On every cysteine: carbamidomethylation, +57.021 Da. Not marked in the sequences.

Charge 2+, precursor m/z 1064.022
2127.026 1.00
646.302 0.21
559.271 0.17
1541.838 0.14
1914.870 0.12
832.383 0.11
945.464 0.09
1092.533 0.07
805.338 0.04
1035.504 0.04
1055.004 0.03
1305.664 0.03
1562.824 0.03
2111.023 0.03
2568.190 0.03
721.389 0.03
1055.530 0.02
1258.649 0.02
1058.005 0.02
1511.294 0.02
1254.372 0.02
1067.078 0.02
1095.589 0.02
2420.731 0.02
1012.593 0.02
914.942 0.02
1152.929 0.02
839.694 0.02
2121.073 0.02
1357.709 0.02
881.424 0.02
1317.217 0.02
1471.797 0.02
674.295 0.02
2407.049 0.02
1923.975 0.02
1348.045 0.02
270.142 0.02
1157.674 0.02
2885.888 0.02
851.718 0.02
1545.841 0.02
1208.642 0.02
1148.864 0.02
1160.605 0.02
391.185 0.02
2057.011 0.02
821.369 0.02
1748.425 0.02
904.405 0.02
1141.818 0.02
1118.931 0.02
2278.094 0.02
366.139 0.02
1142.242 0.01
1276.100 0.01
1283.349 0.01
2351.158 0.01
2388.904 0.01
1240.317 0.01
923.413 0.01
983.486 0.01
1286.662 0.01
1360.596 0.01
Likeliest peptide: LVSGSDDFTLFLWSPAEDK [99%]
PTMs: none
Molecular formula: C98H143N21O32
Share of listed intensity explained: 63%
Bonds covered: 9 of 18
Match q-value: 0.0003
Order taken from the database: L1-V2, S3-D6, T9-L10, S14-A16, E17-K19
Labelled peaks: 391.185 y3, 559.271 b6, 646.302 y6, 674.295 b7, 821.369 b8, 832.383 y7, 904.405 b9-H2O, 945.464 y8, 1035.504 b10, 1055.004 p-H2O++, 1092.533 y9, 1914.870 y17, 2127.026 p

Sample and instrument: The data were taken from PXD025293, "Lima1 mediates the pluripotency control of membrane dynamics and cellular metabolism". Sample organism: Mus musculus. Recorded for this sample: treatment: proximity-dependent biotinylation of Lima1 interactors; extract: anti-biotin antibody enrichment of biotinylated peptides. The protein sample was treated with trypsin for digestion. Spectra were acquired on timsTOF Pro. The software merged each recognised isotope cluster into one peak at charge 1.